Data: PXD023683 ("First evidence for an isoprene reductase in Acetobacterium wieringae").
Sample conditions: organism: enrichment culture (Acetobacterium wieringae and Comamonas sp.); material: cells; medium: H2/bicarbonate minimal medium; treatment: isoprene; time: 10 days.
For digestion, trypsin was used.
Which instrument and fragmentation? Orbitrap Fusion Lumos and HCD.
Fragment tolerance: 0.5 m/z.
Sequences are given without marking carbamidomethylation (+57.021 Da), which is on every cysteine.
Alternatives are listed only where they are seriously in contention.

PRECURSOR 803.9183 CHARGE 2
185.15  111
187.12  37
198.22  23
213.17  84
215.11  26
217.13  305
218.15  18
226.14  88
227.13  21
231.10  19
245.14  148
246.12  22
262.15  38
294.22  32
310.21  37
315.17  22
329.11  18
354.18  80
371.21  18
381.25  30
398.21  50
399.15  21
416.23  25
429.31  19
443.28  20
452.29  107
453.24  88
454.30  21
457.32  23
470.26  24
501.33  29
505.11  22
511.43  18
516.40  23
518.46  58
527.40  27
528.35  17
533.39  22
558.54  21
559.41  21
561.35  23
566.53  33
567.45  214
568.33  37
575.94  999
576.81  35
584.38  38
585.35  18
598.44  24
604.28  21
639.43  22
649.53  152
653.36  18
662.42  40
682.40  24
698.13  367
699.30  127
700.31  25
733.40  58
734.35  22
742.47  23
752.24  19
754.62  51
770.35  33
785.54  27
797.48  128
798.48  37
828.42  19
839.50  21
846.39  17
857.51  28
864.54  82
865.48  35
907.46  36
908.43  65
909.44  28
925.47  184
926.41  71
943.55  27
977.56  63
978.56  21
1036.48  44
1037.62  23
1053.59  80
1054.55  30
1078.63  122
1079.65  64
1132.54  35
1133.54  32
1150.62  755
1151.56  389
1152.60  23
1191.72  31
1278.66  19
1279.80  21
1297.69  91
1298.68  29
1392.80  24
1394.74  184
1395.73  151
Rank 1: VLPFPQQVMDASFK (99%)
Molecular formula: C75H115N17O20S; Calculated monoisotopic mass: 1605.8225 Da; Error: -0.3 ppm; Intensity explained: 62%; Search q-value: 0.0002
Labelled peaks: a2 185.15, b2 213.17, y2 294.22, b3 310.21, y3 381.25, y4 452.29, b4 457.32, y9 2+ 527.40, y5 567.45, y5 13C 568.33, y10 2+ 575.94, y11 2+ 649.53, b6 682.40, y12 2+ 698.13, y7 797.48, y7 13C 798.48, y8-H2O 907.46, y8-NH3 908.43, y8 925.47, y8 13C 926.41, y9 1053.59, y9 13C 1054.55, y10-H2O 1132.54, y10 1150.62, y10 13C 1151.56, y11 1297.69, y11 13C 1298.68, y12 1394.74, y12 13C 1395.73